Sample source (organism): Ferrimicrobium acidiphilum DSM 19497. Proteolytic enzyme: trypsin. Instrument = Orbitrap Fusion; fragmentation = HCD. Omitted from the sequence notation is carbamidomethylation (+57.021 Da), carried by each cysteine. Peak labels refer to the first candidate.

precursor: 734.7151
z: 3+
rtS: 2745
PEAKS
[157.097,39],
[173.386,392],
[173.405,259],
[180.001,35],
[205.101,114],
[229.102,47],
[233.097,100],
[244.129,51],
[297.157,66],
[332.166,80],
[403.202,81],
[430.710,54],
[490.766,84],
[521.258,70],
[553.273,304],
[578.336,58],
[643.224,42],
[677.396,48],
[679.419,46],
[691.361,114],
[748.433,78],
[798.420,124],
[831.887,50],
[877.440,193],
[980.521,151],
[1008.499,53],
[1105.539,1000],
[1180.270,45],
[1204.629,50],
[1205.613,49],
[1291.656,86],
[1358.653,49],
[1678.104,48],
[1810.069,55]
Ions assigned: 521.258 y5, 691.361 y7, 877.440 y8, 1105.539 y10, 553.273 y10^2, 233.097 b2, 332.166 b3, 403.202 b4, 798.420 b8, 430.710 y8-NH3^2, 980.521 b10-H2O, 205.101 a2, 229.102 int PM
Sequence: TMVAPALNLSVPMWGLSGTEK - secure
Molecular formula: C98H160N24O29S2
Theoretical neutral mass: 2201.1224 Da
Mass error: +0.5 ppm
Backbone bonds with an ion: 8 of 20
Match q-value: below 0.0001
Protein: Uncharacterized protein (FEAC_24950, A0A0D8FU75)
Position in protein: 142-162
Species: Ferrimicrobium acidiphilum
Termini: one end was not made by the enzyme
Residues whose order the peaks leave open: T1-M2, P5-N8, L9-V11, P12-M13, G15-L16, S17-K21